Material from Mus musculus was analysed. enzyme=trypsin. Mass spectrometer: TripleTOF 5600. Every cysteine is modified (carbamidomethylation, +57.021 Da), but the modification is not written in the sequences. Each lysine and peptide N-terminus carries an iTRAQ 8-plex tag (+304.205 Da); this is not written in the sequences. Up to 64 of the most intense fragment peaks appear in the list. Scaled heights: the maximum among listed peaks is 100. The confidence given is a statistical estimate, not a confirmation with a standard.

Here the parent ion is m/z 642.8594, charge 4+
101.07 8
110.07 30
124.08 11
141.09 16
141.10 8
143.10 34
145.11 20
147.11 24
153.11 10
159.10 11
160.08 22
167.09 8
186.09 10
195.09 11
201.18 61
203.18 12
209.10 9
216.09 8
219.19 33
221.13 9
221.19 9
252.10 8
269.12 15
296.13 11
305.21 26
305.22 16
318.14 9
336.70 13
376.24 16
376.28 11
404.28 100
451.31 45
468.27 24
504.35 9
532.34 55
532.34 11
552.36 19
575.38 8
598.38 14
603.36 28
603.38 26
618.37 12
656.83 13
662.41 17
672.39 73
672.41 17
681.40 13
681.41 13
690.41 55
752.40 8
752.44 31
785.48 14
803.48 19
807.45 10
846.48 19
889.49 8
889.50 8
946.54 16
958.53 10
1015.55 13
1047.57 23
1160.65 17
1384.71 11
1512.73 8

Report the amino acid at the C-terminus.
Lysine (K).

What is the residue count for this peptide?
It has 19 residues.

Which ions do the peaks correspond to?
451.31 -> y_1 +K; 552.36 -> y_2 +T; 681.41 -> y_3 +E; 752.44 -> y_4 +A; 889.50 -> y_5 +H; 946.54 -> y_6 +G; 1047.57 -> y_7 +T; 404.28 -> b_1 +V; 532.34 -> b_2 +Q; 603.38 -> b_3 +A; 690.41 -> b_4 +S; 803.48 -> b_5 +L; 1160.65 -> b_9; 672.39 -> b_4-H2O; 785.48 -> b_5-H2O; 504.35 -> a_2; 575.38 -> a_3; 662.41 -> a_4; 167.09 -> int. GH-CO; 186.09 -> int. AN; 195.09 -> int. GH; 209.10 -> int. HA; 296.13 -> int. TGH; 110.07 -> imm. H; 305.21 -> intact tag

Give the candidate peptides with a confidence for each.
  VQASLAANTFTITGHAETK 0.99

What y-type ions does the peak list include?
y1, y2, y3, y4, y5, y6 and y7.

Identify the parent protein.
Transcription factor BTF3 (Btf3, Q64152), residues 121 to 139.